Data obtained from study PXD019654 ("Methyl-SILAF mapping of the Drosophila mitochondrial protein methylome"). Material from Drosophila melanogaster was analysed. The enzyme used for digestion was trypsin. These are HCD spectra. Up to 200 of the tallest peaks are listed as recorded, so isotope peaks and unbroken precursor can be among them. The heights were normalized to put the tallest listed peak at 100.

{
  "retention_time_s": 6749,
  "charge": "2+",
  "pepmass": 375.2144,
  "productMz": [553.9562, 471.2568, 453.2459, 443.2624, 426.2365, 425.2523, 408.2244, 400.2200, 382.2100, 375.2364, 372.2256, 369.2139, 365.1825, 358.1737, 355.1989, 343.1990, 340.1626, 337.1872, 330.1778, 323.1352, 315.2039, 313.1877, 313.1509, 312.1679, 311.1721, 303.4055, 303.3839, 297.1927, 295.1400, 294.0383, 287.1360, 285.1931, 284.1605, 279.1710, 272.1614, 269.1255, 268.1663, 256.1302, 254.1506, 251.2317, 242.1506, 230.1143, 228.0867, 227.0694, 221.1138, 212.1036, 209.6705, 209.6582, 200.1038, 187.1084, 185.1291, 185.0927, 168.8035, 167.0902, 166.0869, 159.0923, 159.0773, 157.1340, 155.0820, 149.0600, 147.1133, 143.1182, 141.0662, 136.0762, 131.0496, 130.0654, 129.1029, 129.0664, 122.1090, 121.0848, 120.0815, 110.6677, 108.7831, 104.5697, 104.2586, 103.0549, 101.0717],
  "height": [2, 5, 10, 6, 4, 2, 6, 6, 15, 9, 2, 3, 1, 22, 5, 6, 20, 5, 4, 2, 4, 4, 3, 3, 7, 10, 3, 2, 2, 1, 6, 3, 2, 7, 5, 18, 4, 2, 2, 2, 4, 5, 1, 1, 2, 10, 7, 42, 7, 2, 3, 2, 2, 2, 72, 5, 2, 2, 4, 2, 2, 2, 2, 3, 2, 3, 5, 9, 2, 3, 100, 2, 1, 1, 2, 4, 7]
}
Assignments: y1 at 166.0869, y2 at 279.1710, b2 at 129.0664, b3 at 200.1038, b4 at 287.1360, b5 at 358.1737, b6 at 471.2568, b4-H2O at 269.1255, b5-H2O at 340.1626, b6-H2O at 453.2459, a2 at 101.0717, a5 at 330.1778, a6 at 443.2624, int(AS-H2O) at 141.0662, int(AI-CO) at 157.1340, int(AS) at 159.0773, int(AI) at 185.1291, int(AAS-H2O) at 212.1036, int(AAS) at 230.1143, int(SAI-H2O) at 254.1506, int(SAI) at 272.1614, int(ASAI) at 343.1990, F immonium at 120.0815, F immonium isotope at 121.0848, y1 isotope at 167.0902
Match: GAASAIIF
Reliability: near certain, 99%
PTMs: none
Mass error: +3.1 ppm
Explained intensity: 61%
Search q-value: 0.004
Neutral mass: 748.414 Da
Stretches of unproven order: G1-A2